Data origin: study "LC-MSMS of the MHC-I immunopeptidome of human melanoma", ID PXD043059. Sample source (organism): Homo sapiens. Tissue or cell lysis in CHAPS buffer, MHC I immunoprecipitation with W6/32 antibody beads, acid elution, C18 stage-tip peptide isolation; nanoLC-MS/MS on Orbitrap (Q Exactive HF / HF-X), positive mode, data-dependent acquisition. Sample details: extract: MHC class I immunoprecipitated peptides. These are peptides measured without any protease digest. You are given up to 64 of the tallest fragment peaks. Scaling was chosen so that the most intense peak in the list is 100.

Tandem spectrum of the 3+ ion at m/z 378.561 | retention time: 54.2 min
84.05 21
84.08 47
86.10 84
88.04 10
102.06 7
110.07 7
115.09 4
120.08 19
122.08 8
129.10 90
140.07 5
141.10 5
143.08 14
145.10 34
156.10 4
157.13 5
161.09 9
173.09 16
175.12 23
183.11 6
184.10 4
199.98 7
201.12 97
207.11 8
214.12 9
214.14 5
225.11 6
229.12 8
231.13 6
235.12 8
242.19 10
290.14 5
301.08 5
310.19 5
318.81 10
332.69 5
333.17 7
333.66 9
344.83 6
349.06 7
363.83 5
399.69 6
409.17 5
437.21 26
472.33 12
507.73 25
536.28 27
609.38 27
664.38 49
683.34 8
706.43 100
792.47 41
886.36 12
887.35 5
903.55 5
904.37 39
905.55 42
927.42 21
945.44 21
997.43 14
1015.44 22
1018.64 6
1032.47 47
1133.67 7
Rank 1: DIIKKVFDR
Est. probability: 99%
Other candidates: n/a
Elemental formula: C52H88N14O14
Monoisotopic mass: 1132.6604 Da
Backbone bonds with an ion: 8 of 8
Protein match: Phospholipid-transporting ATPase IF (ATP11B, Q9Y2G3)
Neutral mass: 1132.661 Da
Marked peaks:
| m/z | ion |
|---|---|
| 175.12 | y1 |
| 290.14 | y2 |
| 437.21 | y3 |
| 536.28 | y4 |
| 664.38 | y5 |
| 332.69 | y5^2 |
| 792.47 | y6 |
| 905.55 | y7 |
| 1018.64 | y8 |
| 229.12 | b2 |
| 88.04 | a1 |
| 201.12 | a2 |
| 1133.67 | prec |
| 84.08 | immonium K-17 |
| 86.10 | immonium L/I |
| 120.08 | immonium F |